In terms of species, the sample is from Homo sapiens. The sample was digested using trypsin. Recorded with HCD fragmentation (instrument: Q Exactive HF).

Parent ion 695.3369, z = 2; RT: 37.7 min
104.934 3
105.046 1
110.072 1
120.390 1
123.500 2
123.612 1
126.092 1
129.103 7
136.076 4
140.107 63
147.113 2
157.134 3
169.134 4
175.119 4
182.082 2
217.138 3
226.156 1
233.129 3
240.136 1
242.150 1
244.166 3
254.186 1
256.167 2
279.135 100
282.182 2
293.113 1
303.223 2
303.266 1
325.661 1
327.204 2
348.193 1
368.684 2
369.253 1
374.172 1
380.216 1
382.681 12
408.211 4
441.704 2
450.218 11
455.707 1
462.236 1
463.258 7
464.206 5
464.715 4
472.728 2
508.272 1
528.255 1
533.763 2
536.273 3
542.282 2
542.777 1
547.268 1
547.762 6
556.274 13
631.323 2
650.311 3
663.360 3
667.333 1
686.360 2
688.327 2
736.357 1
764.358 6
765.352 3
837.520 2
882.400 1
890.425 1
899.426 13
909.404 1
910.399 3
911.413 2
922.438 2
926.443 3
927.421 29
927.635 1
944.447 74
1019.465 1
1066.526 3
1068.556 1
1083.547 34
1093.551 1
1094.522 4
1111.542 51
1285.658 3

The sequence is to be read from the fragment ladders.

The uncharged mass of the precursor at m/z 695.3369 (2+) is 1388.659 Da.

Starting from water plus a proton (19.018), the y series reads from the C-terminus:
y1 182.082: +163.064 = Y
y2 279.135: +97.053 = P
y 463.258: +184.123 = maybe A + L/I; order not shown
Delta (MH+ - last y): 926.41 = an unresolved gap

Beginning at a proton (1.007), read the b ions from the N-terminus:
b 408.211: +407.204 = an unresolved gap
b 536.273: +128.062 = Q
b 650.311: +114.038 = N
b 764.358: +114.047 = N
b 927.421: +163.063 = Y
b 1111.542: +184.121 = maybe A + L/I; order not shown
Gap from the last b ion to MH+ - H2O: 260.11 = maybe L/I + M(+15.99), or P + Y; order not shown

From these steps alone: <gap 407.204>QNNY<gap 184.121>PY.

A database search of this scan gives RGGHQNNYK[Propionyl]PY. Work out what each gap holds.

- RGGH: calculated 407.203, observed 407.204
- K[Propionyl]: calculated 184.121, observed 184.121
Peptide mass: 1388.659 Da (calculated).

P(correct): 90%
Peak annotations:
- 182.082: y1
- 279.135: y2
- 463.258: y3
- 408.211: b4
- 536.273: b5
- 650.311: b6
- 325.661: b6²⁺
- 764.358: b7
- 382.681: b7²⁺
- 927.421: b8
- 1111.542: b9
- 556.274: b9²⁺
- 374.172: b7-NH3²⁺
- 909.404: b8-H2O
- 910.399: b8-NH3
- 455.707: b8-NH3²⁺
- 1094.522: b9-NH3
- 547.268: b9-H2O²⁺
- 547.762: b9-NH3²⁺
- 380.216: a4
- 508.272: a5
- 736.357: a7
- 899.426: a8
- 1083.547: a9
- 254.186: int(K[Propionyl]P-CO)
- 282.182: int(K[Propionyl]P)
- 348.193: int(YK[Propionyl])
- 462.236: int(NYK[Propionyl])
- 110.072: H immonium
- 136.076: Y immonium